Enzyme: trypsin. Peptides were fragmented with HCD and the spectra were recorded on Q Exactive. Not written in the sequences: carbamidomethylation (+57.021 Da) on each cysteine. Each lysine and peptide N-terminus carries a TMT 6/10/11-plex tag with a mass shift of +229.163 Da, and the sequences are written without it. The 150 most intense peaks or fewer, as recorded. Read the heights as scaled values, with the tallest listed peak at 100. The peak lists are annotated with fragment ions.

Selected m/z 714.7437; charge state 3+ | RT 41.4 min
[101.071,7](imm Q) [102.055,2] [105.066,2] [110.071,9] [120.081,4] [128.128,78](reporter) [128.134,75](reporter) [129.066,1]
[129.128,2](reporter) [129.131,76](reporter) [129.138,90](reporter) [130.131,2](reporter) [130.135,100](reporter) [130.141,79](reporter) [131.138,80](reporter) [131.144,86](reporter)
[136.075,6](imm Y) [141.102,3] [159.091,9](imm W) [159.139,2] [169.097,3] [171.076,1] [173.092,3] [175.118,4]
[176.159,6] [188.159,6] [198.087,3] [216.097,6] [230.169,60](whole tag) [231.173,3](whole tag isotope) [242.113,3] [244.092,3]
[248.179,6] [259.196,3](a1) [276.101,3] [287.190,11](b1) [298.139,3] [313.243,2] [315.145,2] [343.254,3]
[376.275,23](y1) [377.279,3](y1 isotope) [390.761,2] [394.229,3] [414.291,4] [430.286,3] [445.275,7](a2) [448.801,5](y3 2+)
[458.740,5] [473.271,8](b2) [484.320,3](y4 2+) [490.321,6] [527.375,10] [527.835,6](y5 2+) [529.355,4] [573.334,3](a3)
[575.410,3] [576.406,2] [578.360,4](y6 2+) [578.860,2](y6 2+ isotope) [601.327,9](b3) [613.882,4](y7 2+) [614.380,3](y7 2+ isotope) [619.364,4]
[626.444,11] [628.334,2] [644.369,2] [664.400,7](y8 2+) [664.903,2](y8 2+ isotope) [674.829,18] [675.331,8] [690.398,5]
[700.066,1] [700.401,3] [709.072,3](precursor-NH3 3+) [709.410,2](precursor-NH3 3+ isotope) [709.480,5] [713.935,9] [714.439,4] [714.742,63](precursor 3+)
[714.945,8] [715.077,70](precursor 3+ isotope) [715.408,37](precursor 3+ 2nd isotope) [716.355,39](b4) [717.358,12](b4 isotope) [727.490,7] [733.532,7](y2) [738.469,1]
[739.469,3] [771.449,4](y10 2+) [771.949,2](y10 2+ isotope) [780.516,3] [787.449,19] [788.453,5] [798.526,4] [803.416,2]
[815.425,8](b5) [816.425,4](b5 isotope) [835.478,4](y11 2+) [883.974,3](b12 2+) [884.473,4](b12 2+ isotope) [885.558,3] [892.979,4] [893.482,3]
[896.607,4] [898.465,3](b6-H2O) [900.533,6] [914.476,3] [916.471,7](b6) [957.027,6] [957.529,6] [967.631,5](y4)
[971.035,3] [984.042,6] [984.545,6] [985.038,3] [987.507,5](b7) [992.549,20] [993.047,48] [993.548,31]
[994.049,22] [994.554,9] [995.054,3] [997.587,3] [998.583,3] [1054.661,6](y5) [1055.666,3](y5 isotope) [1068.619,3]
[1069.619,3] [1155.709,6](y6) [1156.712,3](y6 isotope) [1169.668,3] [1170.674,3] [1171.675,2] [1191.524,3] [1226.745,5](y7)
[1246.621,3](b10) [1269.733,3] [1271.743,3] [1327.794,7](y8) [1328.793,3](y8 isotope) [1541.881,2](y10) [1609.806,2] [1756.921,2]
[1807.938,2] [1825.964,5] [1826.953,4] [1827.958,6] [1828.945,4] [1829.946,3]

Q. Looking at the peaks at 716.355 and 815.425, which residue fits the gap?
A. A difference of 99.070 is observed; it matches valine (V), residue mass 99.068.

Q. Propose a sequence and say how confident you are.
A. GWQDVTATSAYKK
Confidence: 0.99

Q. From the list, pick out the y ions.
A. y1, y2, y3, y4, y5, y6, y7, y8, y10 and y11.

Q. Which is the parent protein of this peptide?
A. Tumor protein D52 (TPD52, P55327), residues 126 to 138.